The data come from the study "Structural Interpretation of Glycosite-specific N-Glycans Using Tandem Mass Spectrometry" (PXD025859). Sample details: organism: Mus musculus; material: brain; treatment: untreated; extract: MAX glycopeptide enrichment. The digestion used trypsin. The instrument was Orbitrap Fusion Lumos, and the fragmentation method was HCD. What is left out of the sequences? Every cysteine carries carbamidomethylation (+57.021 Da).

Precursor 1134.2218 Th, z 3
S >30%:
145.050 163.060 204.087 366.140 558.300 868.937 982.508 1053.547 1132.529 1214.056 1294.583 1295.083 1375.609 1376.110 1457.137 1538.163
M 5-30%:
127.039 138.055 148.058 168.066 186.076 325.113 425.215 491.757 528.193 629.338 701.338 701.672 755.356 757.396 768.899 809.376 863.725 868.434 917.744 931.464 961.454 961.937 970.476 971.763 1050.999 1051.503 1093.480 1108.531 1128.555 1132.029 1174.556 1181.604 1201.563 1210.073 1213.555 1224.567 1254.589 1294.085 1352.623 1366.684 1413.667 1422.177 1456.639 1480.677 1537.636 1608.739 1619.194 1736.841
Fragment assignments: {"y5": 558.300, "y6 +A": 629.338, "y7 +Q": 757.396, "y9 +PQ": 982.508, "y9^2": 491.757, "y10 +A": 1053.547, "y11 +Q": 1181.604, "y13 +GQ": 1366.684, "y15^2 +GL": 768.899, "b10": 1224.567, "b11 +Q": 1352.623, "b12 +Q": 1480.677, "b13 +Q": 1608.739, "y8-NH3": 868.434, "internal QQAP": 425.215}
Candidate sequences:
1. QPQTQQQ(+0.98)QQQQQQQQGLGQQAPQQAPSQAR (prob. 0.15)
2. QPQTQQ(+0.98)QQQQQQQQQGLGQQAPQQAPSQAR (prob. 0.15)
3. QPQTQQQQ(+0.98)QQQQQQQGLGQQAPQQAPSQAR (prob. 0.10)
4. QPQTQQQQQ(+0.98)QQQQQQGLGQQAPQQAPSQAR (prob. 0.10)
Precursor neutral mass: 3399.644 Da